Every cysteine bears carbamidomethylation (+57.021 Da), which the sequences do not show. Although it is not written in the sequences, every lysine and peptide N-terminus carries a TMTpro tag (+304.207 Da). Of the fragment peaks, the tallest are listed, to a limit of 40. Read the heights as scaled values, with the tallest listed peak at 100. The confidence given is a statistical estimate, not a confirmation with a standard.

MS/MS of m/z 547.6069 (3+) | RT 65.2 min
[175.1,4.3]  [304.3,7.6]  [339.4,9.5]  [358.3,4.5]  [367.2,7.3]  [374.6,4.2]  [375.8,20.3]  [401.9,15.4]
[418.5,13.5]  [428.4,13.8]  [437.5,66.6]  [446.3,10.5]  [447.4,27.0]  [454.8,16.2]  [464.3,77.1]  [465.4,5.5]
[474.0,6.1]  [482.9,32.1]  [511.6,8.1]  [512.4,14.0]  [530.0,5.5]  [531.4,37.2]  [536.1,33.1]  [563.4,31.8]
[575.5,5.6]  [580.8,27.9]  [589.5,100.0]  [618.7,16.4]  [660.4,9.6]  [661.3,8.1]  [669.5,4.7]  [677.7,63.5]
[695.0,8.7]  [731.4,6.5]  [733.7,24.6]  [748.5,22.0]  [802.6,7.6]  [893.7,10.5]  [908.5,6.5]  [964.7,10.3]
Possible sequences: {"LLSDCANVCER": "99%"}
Modifications: only the fixed ones
Calculated mass: 1639.7983 Da
Mass error: +0.4 ppm
Share of listed intensity explained: 70%
Bonds covered: 10 of 10
Protein match: Beta-crystallin A2 (Cryba2, Q9JJV1)
Protein's organism: Mus musculus
Observed mass: 1639.799 Da
Residues the ladder does not order: none
Fragment annotation: 175.1 is y1, 304.3 is y2, 339.4 is y5(2+), 374.6 is y6(2+), 418.5 is b1, 447.4 is b5(2+), 454.8 is y7(2+), 464.3 is y3, 465.4 is y3+i, 474.0 is b6-H2O(2+), 482.9 is b6(2+), 512.4 is y8(2+), 531.4 is b2, 563.4 is y4, 589.5 is b8(2+), 618.7 is b3, 660.4 is y5-NH3 or b9-H2O(2+), 669.5 is b9(2+), 677.7 is y5, 731.4 is y6-NH3, 733.7 is b4, 748.5 is y6, 893.7 is b5, 908.5 is y7, 964.7 is b6

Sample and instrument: The sample analysed here came from Mus musculus. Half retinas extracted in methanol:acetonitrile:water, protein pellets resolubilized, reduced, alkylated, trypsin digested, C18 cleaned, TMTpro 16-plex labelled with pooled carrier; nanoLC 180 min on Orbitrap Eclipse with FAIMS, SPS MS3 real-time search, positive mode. Sample details: material: retina; mixed conditions: nine mouse strains at 4, 12 and 18 months, both sexes, plus pooled carrier channel. The enzyme used for digestion was trypsin. Acquisition details: instrument Orbitrap Eclipse, fragmentation CID. Fragment tolerance: 0.5 m/z.